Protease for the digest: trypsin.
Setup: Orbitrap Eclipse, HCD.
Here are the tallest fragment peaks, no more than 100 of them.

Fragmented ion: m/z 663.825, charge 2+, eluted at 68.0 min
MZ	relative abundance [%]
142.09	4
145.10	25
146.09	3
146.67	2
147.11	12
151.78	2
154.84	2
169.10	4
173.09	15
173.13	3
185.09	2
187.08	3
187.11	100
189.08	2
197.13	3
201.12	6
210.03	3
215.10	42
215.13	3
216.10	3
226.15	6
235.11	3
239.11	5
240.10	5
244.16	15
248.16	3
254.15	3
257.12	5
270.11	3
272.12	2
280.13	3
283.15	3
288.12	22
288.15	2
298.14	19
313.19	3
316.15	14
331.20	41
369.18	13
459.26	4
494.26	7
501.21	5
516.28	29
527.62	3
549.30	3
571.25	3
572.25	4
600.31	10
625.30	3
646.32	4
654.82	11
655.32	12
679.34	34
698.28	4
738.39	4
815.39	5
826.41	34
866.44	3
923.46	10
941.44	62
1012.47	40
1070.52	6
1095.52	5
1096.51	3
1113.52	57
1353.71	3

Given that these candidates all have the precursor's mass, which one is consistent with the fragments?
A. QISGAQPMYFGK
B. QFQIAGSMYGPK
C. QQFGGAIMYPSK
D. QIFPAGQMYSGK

Answer: C

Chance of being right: 0.95
Assigned peaks: y1 = 147.11 | y3 = 331.20 | y4 = 494.26 | y5 = 625.30 | y6 = 738.39 | y8 = 866.44 | y9 = 923.46 | y10 = 1070.52 | b2 = 257.12 | y3-H2O = 313.19 | b2-H2O = 239.11 | b2-NH3 = 240.10 | b5-NH3 = 501.21 | b6-H2O = 571.25 | b6-NH3 = 572.25 | b8-H2O = 815.39 | p-H2O^2 = 654.82 | p-NH3^2 = 655.32